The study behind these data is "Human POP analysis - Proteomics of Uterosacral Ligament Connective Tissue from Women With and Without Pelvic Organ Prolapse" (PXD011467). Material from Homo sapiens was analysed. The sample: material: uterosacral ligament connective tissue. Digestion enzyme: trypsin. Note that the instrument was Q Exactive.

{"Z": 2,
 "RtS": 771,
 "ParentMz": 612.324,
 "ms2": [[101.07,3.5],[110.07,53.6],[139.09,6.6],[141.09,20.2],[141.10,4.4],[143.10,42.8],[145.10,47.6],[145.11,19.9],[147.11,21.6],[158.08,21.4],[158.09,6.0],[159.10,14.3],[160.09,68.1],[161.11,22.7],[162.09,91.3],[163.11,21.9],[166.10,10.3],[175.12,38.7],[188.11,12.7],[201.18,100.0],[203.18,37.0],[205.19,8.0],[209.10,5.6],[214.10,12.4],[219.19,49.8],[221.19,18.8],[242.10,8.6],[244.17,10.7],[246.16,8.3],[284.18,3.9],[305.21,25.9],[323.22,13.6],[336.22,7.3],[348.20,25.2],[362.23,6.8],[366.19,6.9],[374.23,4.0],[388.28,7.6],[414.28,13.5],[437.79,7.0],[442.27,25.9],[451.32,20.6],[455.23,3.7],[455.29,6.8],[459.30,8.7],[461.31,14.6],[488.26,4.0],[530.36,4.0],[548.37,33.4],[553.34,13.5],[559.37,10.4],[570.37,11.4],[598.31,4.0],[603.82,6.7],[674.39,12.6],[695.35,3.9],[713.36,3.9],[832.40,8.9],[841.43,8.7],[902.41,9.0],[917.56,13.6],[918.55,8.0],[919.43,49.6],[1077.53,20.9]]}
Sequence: (itraq8)-SSFSQHAR
Confidence: very likely, 90%
Modifications: an iTRAQ 8-plex tag on the N-terminus
Chemical formula: C45[13C]7H82N17[15N]O16
Monoisotopic mass: 1222.6361 Da
Cleavages seen: 6 of 7
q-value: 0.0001
Source protein: Prelamin-A/C (LMNA, P02545)
Taxon: Homo sapiens
Observed mass: 1222.633 Da
Order not fixed by the main ion series: S2-F3
Marked peaks:
- y1, 175.12
- y2, 246.16
- y5, 598.31
- y7, 832.40
- b4, 713.36
- b5, 841.43
- y1-NH3, 158.09
- y3-NH3, 366.19
- precursor-NH3²⁺, 603.82
- imm(Q), 101.07
- imm(H), 110.07
- intact tag, 305.21